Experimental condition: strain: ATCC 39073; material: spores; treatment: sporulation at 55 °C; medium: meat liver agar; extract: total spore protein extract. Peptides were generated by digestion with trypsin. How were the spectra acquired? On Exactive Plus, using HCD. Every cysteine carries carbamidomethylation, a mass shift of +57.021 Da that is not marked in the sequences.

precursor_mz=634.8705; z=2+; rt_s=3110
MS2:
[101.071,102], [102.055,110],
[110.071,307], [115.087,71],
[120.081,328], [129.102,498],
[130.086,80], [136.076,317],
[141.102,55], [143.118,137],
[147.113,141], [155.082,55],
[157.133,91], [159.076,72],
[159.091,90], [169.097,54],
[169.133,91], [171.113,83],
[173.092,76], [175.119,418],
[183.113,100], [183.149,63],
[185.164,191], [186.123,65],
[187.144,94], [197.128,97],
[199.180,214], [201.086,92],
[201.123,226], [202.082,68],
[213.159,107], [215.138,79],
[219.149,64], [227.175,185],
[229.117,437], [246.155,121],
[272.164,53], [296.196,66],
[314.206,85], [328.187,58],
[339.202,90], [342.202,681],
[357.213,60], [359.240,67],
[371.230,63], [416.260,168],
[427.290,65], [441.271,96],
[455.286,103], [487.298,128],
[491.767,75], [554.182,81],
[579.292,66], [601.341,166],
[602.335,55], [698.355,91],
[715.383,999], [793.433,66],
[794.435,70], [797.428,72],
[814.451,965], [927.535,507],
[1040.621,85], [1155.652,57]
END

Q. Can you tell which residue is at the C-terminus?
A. The residue is arginine (R).

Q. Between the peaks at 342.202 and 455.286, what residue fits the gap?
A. That is a gap of 113.084, so it matches leucine or isoleucine (L/I) (residue mass 113.084).

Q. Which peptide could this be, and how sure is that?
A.
- LDILVNNAGIAR (almost certain)

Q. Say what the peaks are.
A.
ion	m/z
internal GI-CO	143.118
internal GI	171.113
y1+	175.119
internal LV-CO	185.164
internal IL-CO	199.180
a2+	201.123
internal LV	213.159
internal IL	227.175
b2+	229.117
y2+	246.155
a3+	314.206
b3+	342.202
y3+	359.240
y4+	416.260
a4+	427.290
internal DILV	441.271
b4+	455.286
y5+	487.298
y6+	601.341
y7-NH3+	698.355
y7+	715.383
y8-NH3+	797.428
y8+	814.451
y9+	927.535
y10+	1040.621
y11+	1155.652

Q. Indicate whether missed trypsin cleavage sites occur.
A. Zero.